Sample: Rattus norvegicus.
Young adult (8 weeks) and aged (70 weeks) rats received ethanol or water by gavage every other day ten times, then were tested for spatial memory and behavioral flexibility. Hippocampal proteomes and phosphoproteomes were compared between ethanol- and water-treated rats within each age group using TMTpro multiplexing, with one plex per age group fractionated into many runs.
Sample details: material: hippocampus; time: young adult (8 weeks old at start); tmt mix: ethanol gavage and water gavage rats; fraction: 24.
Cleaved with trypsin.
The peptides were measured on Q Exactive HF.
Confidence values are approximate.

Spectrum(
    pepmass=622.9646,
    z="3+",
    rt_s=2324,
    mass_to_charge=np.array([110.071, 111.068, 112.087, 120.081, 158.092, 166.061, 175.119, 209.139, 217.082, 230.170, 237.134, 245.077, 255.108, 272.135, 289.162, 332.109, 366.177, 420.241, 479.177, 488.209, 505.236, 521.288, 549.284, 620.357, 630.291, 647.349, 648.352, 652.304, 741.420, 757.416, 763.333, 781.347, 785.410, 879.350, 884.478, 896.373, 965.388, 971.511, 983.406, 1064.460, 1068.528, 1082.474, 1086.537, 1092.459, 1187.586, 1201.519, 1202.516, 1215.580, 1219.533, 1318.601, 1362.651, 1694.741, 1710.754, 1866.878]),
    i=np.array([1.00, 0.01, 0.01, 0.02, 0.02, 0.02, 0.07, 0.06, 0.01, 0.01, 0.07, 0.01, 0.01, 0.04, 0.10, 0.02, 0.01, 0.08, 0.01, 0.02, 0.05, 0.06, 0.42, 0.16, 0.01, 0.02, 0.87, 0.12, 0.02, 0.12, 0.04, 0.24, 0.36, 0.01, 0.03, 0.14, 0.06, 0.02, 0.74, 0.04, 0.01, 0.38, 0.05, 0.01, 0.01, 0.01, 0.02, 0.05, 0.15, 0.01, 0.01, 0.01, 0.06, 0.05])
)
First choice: [TMTpro]-DEVHVSDEFSENR [confident, 99%]
PTMs: a TMTpro tag on the N-terminus
Monoisotopic mass: 1865.8716 Da
Precursor mass error: +0.2 ppm
Intensity explained: 97%
Bonds covered: 11 of 12
Organism: Rattus norvegicus
Order taken from the database: S10-E11
Annotated peaks:
110.07  Imm-H
112.09  Imm-R-NH3
120.08  Imm-F
158.09  y1-NH3
175.12  y1
209.14  VH-CO internal
217.08  SE internal
237.13  VH internal
245.08  DE internal
272.14  y2-NH3
289.16  y2
332.11  SDE internal
366.18  EVH internal
420.24  b1
479.18  SDEF internal
488.21  y4-NH3
505.24  y4
521.29  a2
549.28  b2
620.36  a3
648.35  b3
652.30  y5
757.42  a4
763.33  y6-H2O
781.35  y6
785.41  b4
879.35  y7-NH3
884.48  b5
896.37  y7
965.39  y8-H2O
971.51  b6
983.41  y8
1064.46  y9-H2O
1068.53  b7-H2O
1082.47  y9
1086.54  b7
1187.59  a8
1201.52  y10-H2O
1202.52  y10-NH3
1215.58  b8
1219.53  y10
1318.60  y11
1362.65  b9
1866.88  precursor